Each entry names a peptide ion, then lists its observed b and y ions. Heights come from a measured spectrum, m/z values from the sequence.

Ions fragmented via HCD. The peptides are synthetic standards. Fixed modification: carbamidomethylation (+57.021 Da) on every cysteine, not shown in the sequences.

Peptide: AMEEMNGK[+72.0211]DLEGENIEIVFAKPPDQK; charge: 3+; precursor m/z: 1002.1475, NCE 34
147.113/7 "y1",
203.085/14 "b2",
244.129/9 "y4^2+",
275.171/6 "y2",
332.127/7 "b3",
390.198/3 "y3",
461.170/4 "b4",
465.756/2 "y8^2+",
487.251/10 "y4",
584.304/100 "y5",
712.399/14 "y6",
783.436/5 "y7",
930.504/13 "y8",
1029.573/7 "y9",
1142.657/4 "y10",
1271.699/4 "y11"

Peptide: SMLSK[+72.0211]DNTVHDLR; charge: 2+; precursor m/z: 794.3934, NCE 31
175.119/48 "y1",
219.080/96 "b2",
288.203/100 "y2",
332.164/31 "b3",
370.706/2 "y6^2+",
403.230/30 "y3",
419.196/10 "b4",
540.289/46 "y4",
585.299/27 "y9^2+",
628.815/28 "y10^2+",
639.357/16 "y5",
650.796/4 "b11^2+",
685.357/29 "y11^2+",
707.338/20 "b12^2+",
734.339/9 "b6",
740.405/15 "y6",
750.877/3 "y12^2+",
848.382/1 "b7",
854.448/23 "y7",
949.430/5 "b8",
969.475/84 "y8",
1048.498/4 "b9",
1169.591/21 "y9",
1256.623/53 "y10",
1300.584/14 "b11",
1369.707/7 "y11",
1413.668/2 "b12"

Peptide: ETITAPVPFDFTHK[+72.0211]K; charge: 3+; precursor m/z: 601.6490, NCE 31
147.113/14 "y1",
231.098/16 "b2",
293.171/1 "y4^2+",
347.229/11 "y2",
366.706/1 "y5^2+",
424.219/1 "y6^2+",
484.288/11 "y3",
497.753/2 "y7^2+",
516.266/5 "b5",
546.280/100 "y8^2+",
585.336/11 "y4",
595.814/5 "y9^2+",
613.319/4 "b6",
644.340/12 "y10^2+",
679.859/4 "y11^2+",
730.383/1 "y12^2+",
732.404/10 "y5",
847.431/20 "y6",
994.499/15 "y7",
1091.552/82 "y8",
1190.620/2 "y9",
1287.673/9 "y10",
1358.710/1 "y11"

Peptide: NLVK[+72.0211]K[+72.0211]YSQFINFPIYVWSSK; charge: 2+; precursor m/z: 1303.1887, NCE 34
147.113/25 "y1",
228.134/87 "b2",
234.145/35 "y2",
321.177/49 "y3",
327.203/80 "b3",
507.256/100 "y4",
527.319/55 "b4",
606.325/22 "y5",
727.435/25 "b5",
769.388/37 "y6",
979.525/63 "y8",
1126.593/22 "y9"

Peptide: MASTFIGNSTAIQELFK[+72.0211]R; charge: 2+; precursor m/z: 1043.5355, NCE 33
175.119/21 "y1",
203.085/12 "b2",
290.117/6 "b3",
375.235/11 "y2",
522.303/11 "y3",
538.233/7 "b5",
635.388/12 "y4",
764.430/9 "y5",
892.489/18 "y6",
1005.573/18 "y7",
1076.610/19 "y8",
1177.658/19 "y9",
1264.690/21 "y10",
1378.733/22 "y11",
1435.754/100 "y12",
1548.838/36 "y13"

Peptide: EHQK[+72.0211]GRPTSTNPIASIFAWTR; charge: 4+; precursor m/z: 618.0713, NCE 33
175.119/16 "y1",
267.109/10 "b2",
276.167/3 "y2",
395.167/4 "b3",
462.246/15 "y3",
533.283/19 "y4",
597.797/5 "b10^2+",
654.818/100 "b11^2+",
680.352/50 "y5",
703.345/8 "b12^2+",
759.887/6 "b13^2+",
793.436/6 "y6",
808.406/4 "b6",
838.921/3 "b15^2+",
880.468/22 "y7",
951.505/55 "y8",
1308.629/4 "b11"

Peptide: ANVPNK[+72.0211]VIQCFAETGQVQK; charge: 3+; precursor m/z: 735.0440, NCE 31
147.113/21 "y1",
186.087/100 "b2",
275.171/19 "y2",
280.164/1 "y5^2+",
285.156/24 "b3",
348.687/1 "b6^2+",
374.240/22 "y3",
382.208/1 "b4",
398.222/2 "b7^2+",
454.764/3 "b8^2+",
496.251/4 "b5",
502.298/5 "y4",
518.793/1 "b9^2+",
559.320/24 "y5",
660.367/38 "y6",
696.367/24 "b6",
704.848/1 "y12^2+",
707.861/7 "b12^2+",
754.382/1 "y13^2+",
789.410/35 "y7",
795.436/31 "b7",
851.417/1 "b15^2+",
860.447/47 "y8",
908.520/13 "b8",
1007.516/18 "y9",
1029.010/1 "b18^2+",
1036.579/5 "b9",
1167.546/1 "y10"